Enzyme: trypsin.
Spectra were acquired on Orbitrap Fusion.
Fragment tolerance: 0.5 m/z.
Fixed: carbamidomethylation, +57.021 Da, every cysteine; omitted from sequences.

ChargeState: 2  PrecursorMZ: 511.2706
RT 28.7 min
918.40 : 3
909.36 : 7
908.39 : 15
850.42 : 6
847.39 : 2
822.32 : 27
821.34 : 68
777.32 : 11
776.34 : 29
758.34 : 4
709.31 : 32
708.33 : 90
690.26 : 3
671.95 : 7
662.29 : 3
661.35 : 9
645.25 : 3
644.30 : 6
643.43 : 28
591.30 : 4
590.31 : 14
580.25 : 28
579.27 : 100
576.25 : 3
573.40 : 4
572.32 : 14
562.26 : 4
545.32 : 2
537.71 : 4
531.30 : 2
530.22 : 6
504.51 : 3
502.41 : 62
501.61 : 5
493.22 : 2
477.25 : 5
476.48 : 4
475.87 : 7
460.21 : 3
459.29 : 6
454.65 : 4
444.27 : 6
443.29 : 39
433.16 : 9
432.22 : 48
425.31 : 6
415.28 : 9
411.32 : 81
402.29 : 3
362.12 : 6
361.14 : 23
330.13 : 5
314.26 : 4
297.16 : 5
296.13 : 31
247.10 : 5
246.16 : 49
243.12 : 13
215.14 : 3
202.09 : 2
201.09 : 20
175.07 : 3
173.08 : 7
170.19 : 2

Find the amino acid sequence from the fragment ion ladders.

The neutral mass calculated from the precursor m/z 511.2706 and charge 2+ is 1020.527 Da.

Starting from water plus a proton (19.018), the y series reads from the C-terminus:
y1 175.07: +156.05 = R
y2 246.16: +71.09 = A
y3 361.14: +114.98 = D
y4 432.22: +71.08 = A
y5 579.27: +147.05 = F
y6 708.33: +129.06 = E
y7 821.34: +113.01 = L/I
y8 908.39: +87.05 = S
From the last y ion to the whole peptide (MH+): 113.14 = L/I

b ions: N-terminus first, starting mass one proton (1.007):
b2 201.09: +200.08 = possibly A + E, or L/I + S, or T + V (order not shown)
b3 314.26: +113.17 = L/I
b4 443.29: +129.03 = E
b5 590.31: +147.02 = F
b6 661.35: +71.04 = A
b7 776.34: +114.99 = D
b8 847.39: +71.05 = A
Mass difference, last b ion to MH+ minus H2O: 156.13 = R

The matching sequence is LSIEFADAR, which has a calculated mass of 1020.524 Da. The ladders do not distinguish L from I.

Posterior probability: 99%
Ions assigned: 173.08 [a2] | 175.07 [y1] | 201.09 [b2] | 246.16 [y2] | 296.13 [b3-H2O] | 314.26 [b3] | 361.14 [y3] | 362.12 [y3 iso1] | 411.32 [y7 2+] | 415.28 [a4] | 425.31 [b4-H2O] | 432.22 [y4] | 433.16 [y4 iso1] | 443.29 [b4] | 444.27 [b4 iso1] | 502.41 [prec-H2O 2+] | 572.32 [b5-H2O] | 573.40 [b5-H2O iso1] | 579.27 [y5] | 580.25 [y5 iso1] | 590.31 [b5] | 591.30 [b5 iso1] | 643.43 [b6-H2O] | 644.30 [b6-H2O iso1] | 661.35 [b6] | 662.29 [b6 iso1] | 690.26 [y6-H2O] | 708.33 [y6] | 709.31 [y6 iso1] | 758.34 [b7-H2O] | 776.34 [b7] | 777.32 [b7 iso1] | 821.34 [y7] | 822.32 [y7 iso1] | 847.39 [b8] | 908.39 [y8] | 909.36 [y8 iso1]